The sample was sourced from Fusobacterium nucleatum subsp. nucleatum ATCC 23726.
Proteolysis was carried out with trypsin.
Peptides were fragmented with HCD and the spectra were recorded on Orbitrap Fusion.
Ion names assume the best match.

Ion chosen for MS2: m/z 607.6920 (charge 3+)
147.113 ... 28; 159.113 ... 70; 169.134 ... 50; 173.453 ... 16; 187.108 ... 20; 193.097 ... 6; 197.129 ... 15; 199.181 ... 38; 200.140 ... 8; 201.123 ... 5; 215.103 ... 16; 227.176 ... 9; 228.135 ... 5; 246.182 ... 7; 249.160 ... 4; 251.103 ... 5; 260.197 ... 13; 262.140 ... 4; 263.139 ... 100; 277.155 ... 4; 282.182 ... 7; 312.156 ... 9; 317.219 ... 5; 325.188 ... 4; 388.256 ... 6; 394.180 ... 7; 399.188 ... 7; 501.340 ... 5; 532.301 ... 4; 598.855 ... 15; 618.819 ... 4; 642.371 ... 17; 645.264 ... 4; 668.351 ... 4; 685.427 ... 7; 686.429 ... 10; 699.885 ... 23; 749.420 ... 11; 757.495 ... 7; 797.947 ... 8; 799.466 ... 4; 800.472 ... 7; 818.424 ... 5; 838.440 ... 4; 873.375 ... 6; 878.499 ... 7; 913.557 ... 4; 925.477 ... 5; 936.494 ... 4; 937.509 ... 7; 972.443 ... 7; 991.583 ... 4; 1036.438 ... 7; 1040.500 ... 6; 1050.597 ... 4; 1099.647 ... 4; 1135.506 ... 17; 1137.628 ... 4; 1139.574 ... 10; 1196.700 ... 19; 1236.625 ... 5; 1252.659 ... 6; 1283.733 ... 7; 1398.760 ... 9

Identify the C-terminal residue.
The residue is lysine (K).

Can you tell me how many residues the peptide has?
It contains 16 residues.

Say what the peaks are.
147.113 y1 +K
260.197 y2 +L
757.495 y6
1099.647 y9 +NID
1196.700 y10 +P
598.855 y10(2+)
1283.733 y11 +S
642.371 y11(2+)
1398.760 y12 +N[Deamidated]
699.885 y12(2+)
749.420 y13(2+) +V
797.947 y14(2+) +P
532.301 y14(3+)
227.176 b2 +II
199.181 a2
312.156 internal-PVN[Deamidated]
325.188 internal-PNI
399.188 internal-PVN[Deamidated]S

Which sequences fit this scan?
IIPVN[Deamidated]SPNIDRIEVLK
Est. probability: 0.99